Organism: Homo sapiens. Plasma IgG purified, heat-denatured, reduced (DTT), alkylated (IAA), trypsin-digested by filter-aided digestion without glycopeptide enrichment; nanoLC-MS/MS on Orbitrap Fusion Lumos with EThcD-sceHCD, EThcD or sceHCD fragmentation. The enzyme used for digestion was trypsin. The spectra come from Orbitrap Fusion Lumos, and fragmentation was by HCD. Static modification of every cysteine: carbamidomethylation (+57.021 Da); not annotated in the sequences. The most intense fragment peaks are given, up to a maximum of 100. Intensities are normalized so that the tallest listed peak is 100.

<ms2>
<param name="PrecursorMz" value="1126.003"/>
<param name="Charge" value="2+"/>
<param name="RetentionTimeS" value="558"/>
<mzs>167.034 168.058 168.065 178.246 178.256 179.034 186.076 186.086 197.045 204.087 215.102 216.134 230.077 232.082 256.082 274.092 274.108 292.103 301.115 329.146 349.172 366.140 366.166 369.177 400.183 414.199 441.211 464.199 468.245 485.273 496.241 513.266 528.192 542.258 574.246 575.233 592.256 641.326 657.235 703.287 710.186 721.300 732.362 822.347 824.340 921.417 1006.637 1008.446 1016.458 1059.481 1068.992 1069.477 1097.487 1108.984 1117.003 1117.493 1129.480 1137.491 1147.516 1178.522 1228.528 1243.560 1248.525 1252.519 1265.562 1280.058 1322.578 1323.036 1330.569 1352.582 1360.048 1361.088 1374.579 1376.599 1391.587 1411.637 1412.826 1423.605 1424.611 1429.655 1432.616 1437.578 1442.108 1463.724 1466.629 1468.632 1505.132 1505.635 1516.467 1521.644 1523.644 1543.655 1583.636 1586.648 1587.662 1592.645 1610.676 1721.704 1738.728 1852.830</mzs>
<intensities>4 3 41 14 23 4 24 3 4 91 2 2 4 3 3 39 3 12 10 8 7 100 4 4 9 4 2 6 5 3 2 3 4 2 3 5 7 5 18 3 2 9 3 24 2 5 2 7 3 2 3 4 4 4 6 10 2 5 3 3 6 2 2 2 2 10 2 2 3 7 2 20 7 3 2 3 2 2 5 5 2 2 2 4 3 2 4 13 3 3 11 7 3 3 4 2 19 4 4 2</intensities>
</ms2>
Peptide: VDNALQSGNSQESVTEQDSKD (firm, 99%)
Elemental formula: C88H143N27O42; Specificity: one end was not made by the enzyme; Order not fixed by the main ion series: V1-D2, S10-Q11, S19-K20
What each peak is:
m/z 215.102: b2
m/z 301.115: internal-DNA
m/z 329.146: b3
m/z 349.172: y3
m/z 400.183: b4
m/z 414.199: internal-DNAL
m/z 464.199: y4
m/z 485.273: a5
m/z 496.241: b5-NH3
m/z 513.266: b5
m/z 574.246: y5-H2O
m/z 575.233: y5-NH3
m/z 592.256: y5
m/z 641.326: b6
m/z 703.287: y6-H2O
m/z 721.300: y6
m/z 822.347: y7
m/z 921.417: y8
m/z 1008.446: y9
m/z 1059.481: b20²⁺
m/z 1097.487: b11-NH3
m/z 1117.003: prec-H2O²⁺
m/z 1117.493: prec-NH3²⁺
m/z 1137.491: y10
m/z 1243.560: b12
m/z 1248.525: y11-NH3
m/z 1352.582: y12
m/z 1411.637: b14-H2O
m/z 1429.655: b14
m/z 1466.629: y13
m/z 1505.635: y14-H2O
m/z 1523.644: y14
m/z 1610.676: y15
m/z 1721.704: y16-NH3
m/z 1738.728: y16